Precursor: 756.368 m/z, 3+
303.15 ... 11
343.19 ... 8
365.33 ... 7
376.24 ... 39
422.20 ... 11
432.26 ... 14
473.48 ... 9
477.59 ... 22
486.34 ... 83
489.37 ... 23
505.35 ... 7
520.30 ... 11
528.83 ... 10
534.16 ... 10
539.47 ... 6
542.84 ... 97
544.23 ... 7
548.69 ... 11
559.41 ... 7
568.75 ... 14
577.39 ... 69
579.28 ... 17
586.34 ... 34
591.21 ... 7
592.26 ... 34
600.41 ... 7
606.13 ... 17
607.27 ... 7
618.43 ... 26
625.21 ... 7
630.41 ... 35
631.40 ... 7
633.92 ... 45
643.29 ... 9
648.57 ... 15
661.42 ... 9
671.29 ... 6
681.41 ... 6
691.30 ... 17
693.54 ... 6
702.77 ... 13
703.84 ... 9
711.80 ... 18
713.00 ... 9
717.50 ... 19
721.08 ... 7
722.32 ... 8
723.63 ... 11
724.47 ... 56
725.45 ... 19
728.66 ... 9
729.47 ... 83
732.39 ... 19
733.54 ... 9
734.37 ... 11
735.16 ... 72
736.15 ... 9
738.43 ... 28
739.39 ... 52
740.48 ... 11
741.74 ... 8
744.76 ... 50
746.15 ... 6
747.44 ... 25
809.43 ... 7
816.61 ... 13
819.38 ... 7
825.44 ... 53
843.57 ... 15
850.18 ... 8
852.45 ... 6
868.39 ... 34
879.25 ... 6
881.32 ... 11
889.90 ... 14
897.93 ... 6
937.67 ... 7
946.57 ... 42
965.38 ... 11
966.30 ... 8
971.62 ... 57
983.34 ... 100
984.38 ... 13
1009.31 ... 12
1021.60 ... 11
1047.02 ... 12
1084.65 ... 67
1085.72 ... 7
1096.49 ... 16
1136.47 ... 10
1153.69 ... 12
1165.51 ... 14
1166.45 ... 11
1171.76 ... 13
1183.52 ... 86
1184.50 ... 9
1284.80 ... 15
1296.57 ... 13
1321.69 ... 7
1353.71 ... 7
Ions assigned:
ion	m/z
y7	983.34
b8^2	542.84
y9	1183.52
b5	729.47
b9-H2O^2	577.39
b8	1084.65
b7	971.62
y5	739.39
b10-H2O^2	633.92
b4	630.41
b9^2	586.34
y6	868.39
y9^2	592.26
y4	579.28
y8	1096.49
b10	1284.80
b6	843.57
y3	432.26
y9-H2O	1165.51
b9	1171.76
y10	1296.57
y7 isotope	984.38
b16^2	1047.02
b9-H2O	1153.69
y8^2	548.69
y7-H2O	965.38
y9-H2O isotope	1166.45
y2	303.15
y5 isotope	740.48
y9 isotope	1184.50
b1	343.19
y7-H2O isotope	966.30
y5-NH3	722.32
b3	559.41
b8 isotope	1085.72
b4 isotope	631.40
y13^2	819.38
Proposed sequence: [+229.1629]-ISEAVNQISLDEC[+57.0215]M[+15.9949]EQR (99%)
PTMs: a TMT 6/10/11-plex tag on the N-terminus, carbamidomethylation on C13 and oxidation on M14
Theoretical neutral mass: 2266.0772 Da
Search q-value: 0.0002
Protein: Putative ATP-dependent RNA helicase DHX57 (DHX57, Q6P158)
Position in protein: 232-248
Measured neutral mass: 2266.082 Da
Residues the ladder does not order: S2-E3

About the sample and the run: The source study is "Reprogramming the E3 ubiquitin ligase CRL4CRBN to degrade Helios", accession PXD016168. This sample is of Homo sapiens origin. The sample: run type: fraction series; strain: Jurkat; material: cells; health: T-cell acute lymphoblastic leukemia cell line; time: 4 hours; tmt channels: vehicle (DMSO) x3, ALV1 1 µM, ALV2 1 µM; fraction: 7. Cleaved with trypsin. The measurements used Orbitrap Fusion Lumos as the mass spectrometer and CID for fragmentation. Fragment tolerance: 0.5 m/z.